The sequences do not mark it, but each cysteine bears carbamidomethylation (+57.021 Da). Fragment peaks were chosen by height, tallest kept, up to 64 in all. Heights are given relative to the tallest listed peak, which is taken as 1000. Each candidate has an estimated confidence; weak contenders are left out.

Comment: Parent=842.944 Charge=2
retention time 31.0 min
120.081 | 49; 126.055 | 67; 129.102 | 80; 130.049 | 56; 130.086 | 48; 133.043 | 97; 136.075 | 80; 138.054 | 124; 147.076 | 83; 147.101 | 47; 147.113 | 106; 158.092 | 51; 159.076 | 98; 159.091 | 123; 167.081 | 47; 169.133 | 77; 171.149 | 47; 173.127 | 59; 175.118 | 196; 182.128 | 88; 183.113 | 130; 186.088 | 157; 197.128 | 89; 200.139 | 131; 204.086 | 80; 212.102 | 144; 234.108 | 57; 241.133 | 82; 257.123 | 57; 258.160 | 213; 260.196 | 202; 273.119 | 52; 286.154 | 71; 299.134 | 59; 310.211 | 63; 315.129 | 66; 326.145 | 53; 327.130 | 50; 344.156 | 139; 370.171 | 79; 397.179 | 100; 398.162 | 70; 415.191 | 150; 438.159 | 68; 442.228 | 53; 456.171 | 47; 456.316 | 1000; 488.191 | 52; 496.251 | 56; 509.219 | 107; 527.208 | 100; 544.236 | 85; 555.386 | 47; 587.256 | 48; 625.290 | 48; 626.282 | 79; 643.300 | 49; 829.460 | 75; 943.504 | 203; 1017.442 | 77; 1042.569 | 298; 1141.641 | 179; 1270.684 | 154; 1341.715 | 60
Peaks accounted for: 147.11 = y1 +K; 260.20 = y2 +L; 456.32 = y4 +PV; 555.39 = y5 +V; 829.46 = y7 +NC; 943.50 = y8 +N; 1042.57 = y9 +V; 1141.64 = y10 +V; 1270.68 = y11 +E; 1341.72 = y12 +A; 159.08 = b2 +AS; 344.16 = b4 +AN; 415.19 = b5 +A; 544.24 = b6 +E; 643.30 = b7 +V; 129.10 = y1-H2O; 130.09 = y1-NH3; 212.10 = b3-H2O; 326.15 = b4-H2O; 327.13 = b4-NH3; 397.18 = b5-H2O; 398.16 = b5-NH3; 527.21 = b6-NH3; 625.29 = b7-H2O; 626.28 = b7-NH3; 158.09 = internal-AN-CO; 169.13 = internal-VP-CO; 186.09 = internal-AN; 197.13 = internal-VP; 257.12 = internal-ANA; 273.12 = internal-SAN; 310.21 = internal-PVL; 315.13 = internal-NAE; 442.23 = internal-EVVN; 488.19 = internal-VNNC; 133.04 = immonium C(cam)
Potential peptides: {"ASANAEVVNNCVPVLK": 0.90}
PTMs: only the fixed ones; Molecular formula: C71H121N21O24S; Bonds covered: 11 of 15; Observed mass: 1683.873 Da

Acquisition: Enzyme used for proteolysis: trypsin. Recorded with HCD fragmentation (instrument: Q Exactive HF).